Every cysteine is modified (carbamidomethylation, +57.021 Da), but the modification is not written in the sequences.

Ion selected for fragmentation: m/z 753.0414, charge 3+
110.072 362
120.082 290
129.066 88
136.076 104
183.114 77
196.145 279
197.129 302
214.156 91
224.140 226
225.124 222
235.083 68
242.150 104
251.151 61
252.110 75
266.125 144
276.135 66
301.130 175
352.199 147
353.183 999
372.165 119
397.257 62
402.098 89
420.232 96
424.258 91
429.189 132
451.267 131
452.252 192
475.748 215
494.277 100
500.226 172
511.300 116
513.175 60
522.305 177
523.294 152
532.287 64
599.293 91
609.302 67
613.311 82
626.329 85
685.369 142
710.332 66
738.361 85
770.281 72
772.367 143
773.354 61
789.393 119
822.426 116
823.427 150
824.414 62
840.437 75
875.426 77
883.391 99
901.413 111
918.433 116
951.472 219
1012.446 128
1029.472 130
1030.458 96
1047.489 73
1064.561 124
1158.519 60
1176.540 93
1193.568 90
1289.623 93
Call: (pyro)-QLQVAYHQLFQEYDNHIK
ID confidence: firm
Error: +2.7 ppm
Share of listed intensity explained: 64%
Ion assignments: 397.257 is y3+, 511.300 is y4+, 626.329 is y5+, 789.393 is y6+, 918.433 is y7+, 1193.568 is y9+, 225.124 is b2+, 353.183 is b3+, 452.252 is b4+, 523.294 is b5+, 951.472 is b8+, 1064.561 is b9+, 494.277 is y4-NH3+, 609.302 is y5-NH3+, 772.367 is y6-NH3+, 901.413 is y7-NH3+, 1029.472 is y8-NH3+, 1176.540 is y9-NH3+, 1289.623 is y10-NH3+, 1047.489 is b17-NH3++, 197.129 is a2+, 424.258 is a4+, 214.156 is int(LQ-CO), 242.150 is int(LQ), 251.151 is int(HI), 252.110 is int(NH), 266.125 is int(HQ), 276.135 is int(FQ), 301.130 is int(YH), 372.165 is int(AYH), 429.189 is int(YHQ), 500.226 is int(AYHQ), 110.072 is imm. H, 120.082 is imm. F, 136.076 is imm. Y

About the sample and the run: The specimen is from Homo sapiens. These are HCD spectra.